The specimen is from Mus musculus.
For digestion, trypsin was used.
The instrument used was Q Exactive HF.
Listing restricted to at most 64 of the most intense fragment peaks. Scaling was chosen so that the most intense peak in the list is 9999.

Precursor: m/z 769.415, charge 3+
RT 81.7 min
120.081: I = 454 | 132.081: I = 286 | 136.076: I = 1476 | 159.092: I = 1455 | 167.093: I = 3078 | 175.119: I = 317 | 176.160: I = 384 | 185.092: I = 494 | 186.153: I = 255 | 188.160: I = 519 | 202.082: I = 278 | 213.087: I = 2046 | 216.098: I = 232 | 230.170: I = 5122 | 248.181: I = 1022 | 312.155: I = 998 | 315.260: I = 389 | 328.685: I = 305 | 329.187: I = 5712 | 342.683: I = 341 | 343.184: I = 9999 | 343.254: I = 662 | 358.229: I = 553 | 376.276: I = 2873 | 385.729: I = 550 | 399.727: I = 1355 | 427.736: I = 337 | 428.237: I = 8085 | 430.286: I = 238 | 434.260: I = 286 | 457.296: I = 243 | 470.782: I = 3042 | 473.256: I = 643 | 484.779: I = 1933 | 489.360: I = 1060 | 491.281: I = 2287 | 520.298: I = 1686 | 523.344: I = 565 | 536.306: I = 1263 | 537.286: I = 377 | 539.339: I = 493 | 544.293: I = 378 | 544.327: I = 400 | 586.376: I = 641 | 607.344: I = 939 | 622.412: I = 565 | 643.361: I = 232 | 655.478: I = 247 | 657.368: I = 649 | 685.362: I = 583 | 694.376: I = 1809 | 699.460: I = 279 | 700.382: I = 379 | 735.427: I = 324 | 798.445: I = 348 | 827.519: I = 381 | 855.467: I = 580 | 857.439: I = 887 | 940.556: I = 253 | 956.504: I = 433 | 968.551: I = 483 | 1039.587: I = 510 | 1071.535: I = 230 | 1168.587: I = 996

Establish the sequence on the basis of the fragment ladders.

The precursor is at m/z 769.415, its charge is 3+, and its neutral mass is 2305.223 Da.

y ions in order from the C-terminus, measured from water plus a proton (19.018):
y1 376.276: +357.258 = K(+229.16)
y2 536.306: +160.030 = C(+57.02)
y3 607.344: +71.038 = A
y4 694.376: +87.032 = S
y5 857.439: +163.063 = Y
y6 956.504: +99.065 = V
y7 1071.535: +115.031 = D
y8 1168.587: +97.052 = P
Step from the last y ion to MH+: 1137.64 = a gap, not read here

b series, reading in from the N-terminus, initial value a proton (1.007):
b2 434.260: +433.253 = a mass that would fit F + G, after taking off the terminal +229.16
b3 491.281: +57.021 = G
b4 685.362: +194.081 = H(+57.02)
b5 798.445: +113.083 = L/I
b6 855.467: +57.022 = G
b7 968.551: +113.084 = L/I
b8 1039.587: +71.036 = A

b 1039.587 plus y 1168.587 differs from the neutral mass plus two protons by 99.06 = V

The steps fix <gap 433.253>GH[Carbamidomethyl]LGLAVPDVYSAC[Carbamidomethyl]K[TMT6plex], where a mass stands for residues that they leave open. Read L as L or I.

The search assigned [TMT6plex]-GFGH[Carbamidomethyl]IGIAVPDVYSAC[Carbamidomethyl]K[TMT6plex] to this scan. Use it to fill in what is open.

[TMT6plex]-GF accounts for the 433.253 gap (calc. 433.253).
Calculated mass 2305.229 Da; observed 2305.223 Da.

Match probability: 90%
Labelled peaks: 376.276 [y1], 536.306 [y2], 607.344 [y3], 694.376 [y4], 857.439 [y5], 956.504 [y6], 1071.535 [y7], 1168.587 [y8], 434.260 [b2], 491.281 [b3], 685.362 [b4], 343.184 [b4^2], 798.445 [b5], 399.727 [b5^2], 855.467 [b6], 428.237 [b6^2], 968.551 [b7], 484.779 [b7^2], 1039.587 [b8], 520.298 [b8^2], 657.368 [a4], 940.556 [a7], 185.092 [PD-28 internal], 213.087 [PD internal], 312.155 [VPD internal], 120.081 [immonium F], 136.076 [immonium Y], 230.170 [intact tag]